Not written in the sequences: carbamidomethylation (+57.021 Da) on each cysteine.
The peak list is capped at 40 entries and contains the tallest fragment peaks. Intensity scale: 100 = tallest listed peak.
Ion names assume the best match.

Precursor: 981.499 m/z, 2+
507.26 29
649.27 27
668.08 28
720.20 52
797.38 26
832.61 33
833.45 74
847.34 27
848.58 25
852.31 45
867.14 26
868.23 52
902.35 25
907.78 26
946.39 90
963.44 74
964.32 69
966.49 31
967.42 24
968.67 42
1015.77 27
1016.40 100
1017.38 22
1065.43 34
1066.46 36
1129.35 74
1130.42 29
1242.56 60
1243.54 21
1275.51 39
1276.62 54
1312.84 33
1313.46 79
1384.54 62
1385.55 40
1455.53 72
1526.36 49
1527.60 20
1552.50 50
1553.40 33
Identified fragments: y7+ (902.35), y8+ (1016.40), y9+ (1129.35), y10+ (1242.56), y11+ (1313.46), y12+ (1384.54), y13+ (1455.53), y16++ (868.23), b5+ (507.26), b7+ (649.27), b8+ (720.20), b10+ (946.39), b15+ (1552.50), y8+ isotope (1017.38), y9+ isotope (1130.42), y10+ isotope (1243.54), y12+ isotope (1385.55), b15+ isotope (1553.40)
Peptide call: VQAHAAAALINFTEDCPK[Label:13C(6)] 99%
Modified residues: a heavy SILAC label on K18 | Calculated mass: 1960.9772 Da | Matched intensity: 52% | Protein's organism: Mus musculus | Measured neutral mass: 1960.983 Da

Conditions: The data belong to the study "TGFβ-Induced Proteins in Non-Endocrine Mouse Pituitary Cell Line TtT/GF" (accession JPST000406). The sample was prepared from Mus musculus. The sample: strain: TtT/GF; material: cultured cells; silac mix: vehicle (light) and SB431542 TGFβ receptor I inhibitor (heavy); fraction: fraction 8. The peptides come from proteins digested with trypsin. The experiment used LTQ Orbitrap as its mass spectrometer. Low-resolution MS/MS; allow 0.5 m/z on fragment masses.